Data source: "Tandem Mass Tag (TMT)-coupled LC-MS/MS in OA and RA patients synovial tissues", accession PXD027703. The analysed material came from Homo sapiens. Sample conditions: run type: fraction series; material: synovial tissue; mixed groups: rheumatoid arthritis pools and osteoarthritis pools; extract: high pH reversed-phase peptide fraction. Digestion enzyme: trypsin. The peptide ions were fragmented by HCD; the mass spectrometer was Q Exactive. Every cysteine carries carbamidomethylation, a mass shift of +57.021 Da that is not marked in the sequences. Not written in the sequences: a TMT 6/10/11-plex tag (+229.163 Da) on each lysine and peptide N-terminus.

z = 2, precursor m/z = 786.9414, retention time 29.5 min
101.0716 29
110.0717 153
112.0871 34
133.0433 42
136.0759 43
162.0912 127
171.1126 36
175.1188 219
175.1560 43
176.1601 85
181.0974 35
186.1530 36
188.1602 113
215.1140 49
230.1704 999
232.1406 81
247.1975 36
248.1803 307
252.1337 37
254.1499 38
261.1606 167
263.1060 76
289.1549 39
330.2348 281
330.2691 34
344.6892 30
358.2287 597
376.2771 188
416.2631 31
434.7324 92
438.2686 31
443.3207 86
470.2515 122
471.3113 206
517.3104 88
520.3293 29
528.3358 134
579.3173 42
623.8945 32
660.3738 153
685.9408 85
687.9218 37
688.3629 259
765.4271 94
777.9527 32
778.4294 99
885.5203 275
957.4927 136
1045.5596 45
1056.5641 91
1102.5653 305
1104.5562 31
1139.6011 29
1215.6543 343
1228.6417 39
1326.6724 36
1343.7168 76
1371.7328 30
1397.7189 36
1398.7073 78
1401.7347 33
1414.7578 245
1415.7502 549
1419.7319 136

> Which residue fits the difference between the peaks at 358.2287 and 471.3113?
Difference 113.0826, in line with leucine or isoleucine (L/I) (residue mass 113.0841).

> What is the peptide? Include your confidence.
QLGCPTAVTAIGR [very strong, 99%]

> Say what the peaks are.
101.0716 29 imm(Q)
110.0717 153 ?
112.0871 34 imm(R-NH3)
133.0433 42 imm(C(cam))
136.0759 43 ?
162.0912 127 ?
171.1126 36 int. LG
175.1188 219 y_1
175.1560 43 ?
176.1601 85 ?
181.0974 35 ?
186.1530 36 ?
188.1602 113 ?
215.1140 49 y_2-NH3
230.1704 999 whole tag
232.1406 81 y_2
247.1975 36 ?
248.1803 307 ?
252.1337 37 ?
254.1499 38 ?
261.1606 167 ?
263.1060 76 ?
289.1549 39 ?
330.2348 281 a_1
330.2691 34 ?
344.6892 30 ?
358.2287 597 b_1
376.2771 188 ?
416.2631 31 y_4
434.7324 92 ?
438.2686 31 ?
443.3207 86 a_2
470.2515 122 ?
471.3113 206 b_2
517.3104 88 y_5
520.3293 29 ?
528.3358 134 b_3
579.3173 42 ?
623.8945 32 ?
660.3738 153 a_4
685.9408 85 ?
687.9218 37 ?
688.3629 259 b_4
765.4271 94 ?
777.9527 32 ?
778.4294 99 precursor-NH3(2+)
885.5203 275 y_9
957.4927 136 b_7
1045.5596 45 y_10
1056.5641 91 b_8
1102.5653 305 y_11
1104.5562 31 ?
1139.6011 29 b_9-H2O
1215.6543 343 y_12
1228.6417 39 b_10
1326.6724 36 ?
1343.7168 76 ?
1371.7328 30 ?
1397.7189 36 ?
1398.7073 78 ?
1401.7347 33 ?
1414.7578 245 ?
1415.7502 549 ?
1419.7319 136 ?

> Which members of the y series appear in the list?
y1, y2, y4, y5, y9, y10, y11 and y12.